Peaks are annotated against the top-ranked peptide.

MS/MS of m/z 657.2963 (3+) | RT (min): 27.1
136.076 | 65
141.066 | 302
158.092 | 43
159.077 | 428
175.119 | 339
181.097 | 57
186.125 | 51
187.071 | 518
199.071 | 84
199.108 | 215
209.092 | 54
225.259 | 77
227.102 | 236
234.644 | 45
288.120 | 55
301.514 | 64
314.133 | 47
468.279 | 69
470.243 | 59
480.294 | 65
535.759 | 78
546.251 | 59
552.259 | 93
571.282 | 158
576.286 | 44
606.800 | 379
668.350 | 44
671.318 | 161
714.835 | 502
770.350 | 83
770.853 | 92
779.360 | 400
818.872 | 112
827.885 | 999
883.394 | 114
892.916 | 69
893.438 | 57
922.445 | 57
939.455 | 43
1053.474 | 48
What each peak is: 158.092: y1-NH3; 159.077: a2; 175.119: y1; 187.071: b2; 199.108: internal-EP-CO; 209.092: internal-EP-H2O; 227.102: internal-EP; 234.644: y3 2+; 288.120: a3; 314.133: internal-PES; 468.279: y3; 470.243: y8 2+; 535.759: y9 2+; 552.259: y15 3+; 571.282: y10 2+; 606.800: y11 2+; 671.318: y12 2+; 714.835: y13 2+; 770.350: y14-H2O 2+; 770.853: y14-NH3 2+; 779.360: y14 2+; 818.872: y15-H2O 2+; 827.885: y15 2+; 883.394: y16-H2O 2+; 922.445: y8-NH3
Best candidate: GEEPESEAAMAAAEEHRR, probability 0.99
Modified residues: none; Formula: C78H124N26O32S; Calculated monoisotopic mass: 1968.8596 Da; Bonds covered: 11 of 17; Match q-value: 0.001; Neutral mass: 1968.867 Da; Termini: one end was not made by the enzyme

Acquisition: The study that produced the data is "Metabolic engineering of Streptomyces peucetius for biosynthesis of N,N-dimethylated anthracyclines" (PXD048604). Sample: Streptomyces peucetius subsp. caesius. The peptides result from digestion with trypsin. Measured on Q Exactive HF (HCD).